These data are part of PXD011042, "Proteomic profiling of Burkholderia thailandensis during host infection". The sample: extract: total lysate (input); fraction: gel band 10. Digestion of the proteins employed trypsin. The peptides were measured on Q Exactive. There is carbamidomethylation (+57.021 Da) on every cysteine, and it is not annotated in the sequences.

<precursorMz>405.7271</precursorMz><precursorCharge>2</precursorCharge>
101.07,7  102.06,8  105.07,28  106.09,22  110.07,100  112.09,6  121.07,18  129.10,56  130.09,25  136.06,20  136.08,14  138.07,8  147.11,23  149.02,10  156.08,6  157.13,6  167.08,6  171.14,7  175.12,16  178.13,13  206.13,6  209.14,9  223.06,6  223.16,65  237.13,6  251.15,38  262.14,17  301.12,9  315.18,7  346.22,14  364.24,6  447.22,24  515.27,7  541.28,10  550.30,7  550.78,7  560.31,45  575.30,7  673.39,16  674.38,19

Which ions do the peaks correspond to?
y1 +K 147.11
y2 +D 262.14
y4 +GQ 447.22
y5 +I 560.31
y6 +I 673.39
b2 +HI 251.15
b3 +I 364.24
y1-H2O 129.10
y1-NH3 130.09
b3-H2O 346.22
a2 223.16
internal-GQD 301.12
imm(Q) 101.07
imm(H) 110.07

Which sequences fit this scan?
1. HIIGQDK [confident, 98%]

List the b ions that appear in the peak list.
b2 and b3.

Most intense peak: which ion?
For m/z 110.07, the assignment is imm(H): the immonium ion of histidine.

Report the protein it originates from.
ATP-dependent protease ATPase subunit HslU (hslU, Q2T277, Burkholderia thailandensis), residues 16 to 22.